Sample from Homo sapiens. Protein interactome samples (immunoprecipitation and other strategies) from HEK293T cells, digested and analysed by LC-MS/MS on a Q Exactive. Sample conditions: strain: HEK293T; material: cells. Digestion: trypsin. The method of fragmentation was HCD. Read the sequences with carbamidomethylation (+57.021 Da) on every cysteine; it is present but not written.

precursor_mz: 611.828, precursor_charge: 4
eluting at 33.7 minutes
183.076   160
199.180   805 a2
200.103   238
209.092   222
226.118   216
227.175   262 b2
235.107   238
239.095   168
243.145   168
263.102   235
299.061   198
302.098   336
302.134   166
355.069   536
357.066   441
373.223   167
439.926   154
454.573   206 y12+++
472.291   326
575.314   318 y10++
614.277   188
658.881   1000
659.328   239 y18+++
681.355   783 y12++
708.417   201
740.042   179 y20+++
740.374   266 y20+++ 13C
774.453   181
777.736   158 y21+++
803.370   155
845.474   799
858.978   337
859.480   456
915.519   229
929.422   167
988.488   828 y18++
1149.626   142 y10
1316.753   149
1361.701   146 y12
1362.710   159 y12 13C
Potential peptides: {"LINKPGPDTFPDYGDVLRAVEK": "60%", "other": "40%"}
Looks chimeric with: AQDEGLLSDVVPFKVPGKDTVTK/4 at m/z 611.58, with b2 200.103, b6 614.277, y8 845.474, b9 929.422, y12 1316.753